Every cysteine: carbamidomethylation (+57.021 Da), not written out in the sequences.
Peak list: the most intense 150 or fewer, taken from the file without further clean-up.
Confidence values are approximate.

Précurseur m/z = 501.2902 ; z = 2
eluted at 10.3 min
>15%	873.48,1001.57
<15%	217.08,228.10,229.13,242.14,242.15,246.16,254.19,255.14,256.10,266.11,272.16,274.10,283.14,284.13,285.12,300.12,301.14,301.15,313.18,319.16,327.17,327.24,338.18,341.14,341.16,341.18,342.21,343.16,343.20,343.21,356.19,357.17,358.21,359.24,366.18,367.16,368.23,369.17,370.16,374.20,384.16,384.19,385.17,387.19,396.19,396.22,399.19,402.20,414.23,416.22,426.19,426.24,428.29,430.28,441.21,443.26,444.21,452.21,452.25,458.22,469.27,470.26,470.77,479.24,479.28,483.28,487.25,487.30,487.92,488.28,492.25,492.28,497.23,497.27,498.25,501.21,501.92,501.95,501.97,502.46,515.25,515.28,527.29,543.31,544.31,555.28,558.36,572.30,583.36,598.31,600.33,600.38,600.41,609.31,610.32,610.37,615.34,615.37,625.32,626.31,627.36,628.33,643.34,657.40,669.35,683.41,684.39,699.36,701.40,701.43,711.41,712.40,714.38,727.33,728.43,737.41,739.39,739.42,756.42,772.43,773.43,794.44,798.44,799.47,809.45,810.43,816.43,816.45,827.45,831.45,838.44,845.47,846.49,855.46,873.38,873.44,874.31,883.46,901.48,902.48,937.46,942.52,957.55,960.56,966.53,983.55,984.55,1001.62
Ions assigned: {"246.16": "y2 +AR", "359.24": "y3 +I", "430.28": "y4 +A", "487.30": "y5 +G", "600.38": "y6 +L", "701.43": "y7 +T", "816.45": "y8 +D", "873.48": "y9 +G", "301.15": "b3 +KGD", "402.20": "b4 +T", "515.28": "b5 +L", "572.30": "b6 +G", "643.34": "b7 +A", "756.42": "b8 +I", "827.45": "b9 +A", "414.23": "b9 2+", "229.13": "y2-NH3", "342.21": "y3-NH3", "583.36": "y6-NH3", "683.41": "y7-H2O", "798.44": "y8-H2O", "855.46": "y9-H2O", "283.14": "b3-H2O", "284.13": "b3-NH3", "384.19": "b4-H2O", "385.17": "b4-NH3", "497.27": "b5-H2O", "498.25": "b5-NH3", "555.28": "b6-NH3", "625.32": "b7-H2O", "626.31": "b7-NH3", "739.39": "b8-NH3", "809.45": "b9-H2O", "810.43": "b9-NH3", "374.20": "a4", "544.31": "a6", "615.34": "a7", "728.43": "a8", "492.28": "p-H2O 2+", "1001.57": "p", "272.16": "int(TLG)", "274.10": "int(GDT)", "343.20": "int(TLGA)", "387.19": "int(GDTL)"}
Likeliest peptide: KGDTLGAIAR
Match probability: 0.99
Precursor mass error: -0.7 ppm; Explained intensity: 77%; Cleavages seen: 9 of 9; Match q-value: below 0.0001; From protein: Peptidoglycan-binding LysM (Amuc_0821, B2UQB9); Position in protein: 123-132; Order not shown by the fragments: none

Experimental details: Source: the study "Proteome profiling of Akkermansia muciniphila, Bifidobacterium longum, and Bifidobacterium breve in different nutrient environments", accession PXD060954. The biological material was derived from Akkermansia muciniphila ATCC BAA-835. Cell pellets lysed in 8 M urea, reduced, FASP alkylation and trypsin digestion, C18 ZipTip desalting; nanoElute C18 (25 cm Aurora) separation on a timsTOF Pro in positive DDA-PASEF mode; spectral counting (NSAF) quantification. Experimental condition: strain: ATCC BAA-835; treatment: monoculture; medium: BHI base medium; material: cell pellet; time: 24 h. Digestion enzyme: trypsin. The experiment used timsTOF Pro as its mass spectrometer.